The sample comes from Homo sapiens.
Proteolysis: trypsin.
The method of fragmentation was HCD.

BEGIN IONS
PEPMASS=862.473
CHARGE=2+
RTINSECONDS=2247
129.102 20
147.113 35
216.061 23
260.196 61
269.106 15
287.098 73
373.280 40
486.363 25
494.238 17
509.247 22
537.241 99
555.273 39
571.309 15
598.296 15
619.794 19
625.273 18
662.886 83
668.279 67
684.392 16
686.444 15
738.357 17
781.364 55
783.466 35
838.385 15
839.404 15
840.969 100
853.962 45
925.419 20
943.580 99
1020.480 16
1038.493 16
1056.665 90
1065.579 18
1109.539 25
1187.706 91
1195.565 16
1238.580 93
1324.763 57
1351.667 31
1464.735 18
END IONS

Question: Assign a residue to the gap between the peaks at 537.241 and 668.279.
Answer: The separation is 131.038, consistent with methionine (M) at residue mass 131.040.

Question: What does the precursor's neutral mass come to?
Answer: 1722.931 Da, which is the difference m/z − 1.00728 multiplied by 2.

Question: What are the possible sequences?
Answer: (carb)-DGALHMIGSLAEILLK (high)

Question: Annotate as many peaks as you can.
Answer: 147.11 is y1; 260.20 is y2; 373.28 is y3; 486.36 is y4; 686.44 is y6; 943.58 is y9; 1056.67 is y10; 1187.71 is y11; 1324.76 is y12; 662.89 is y12++; 216.06 is b2; 287.10 is b3; 537.24 is b5; 668.28 is b6; 781.36 is b7; 838.39 is b8; 925.42 is b9; 1038.49 is b10; 1109.54 is b11; 555.27 is b11++; 1238.58 is b12; 619.79 is b12++; 1351.67 is b13; 129.10 is y1-H2O; 509.25 is a5; 853.96 is prec-NH3++; 269.11 is int. HM

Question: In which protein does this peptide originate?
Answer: Importin-7 (IPO7, O95373), residues 430 to 445.

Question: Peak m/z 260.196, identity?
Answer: m/z 260.196 represents y2, namely the last 2 residues (LK), charge 1+.

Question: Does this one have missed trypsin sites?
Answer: The peptide contains none.

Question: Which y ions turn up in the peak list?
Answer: y1, y2, y3, y4, y6, y9, y10, y11 and y12.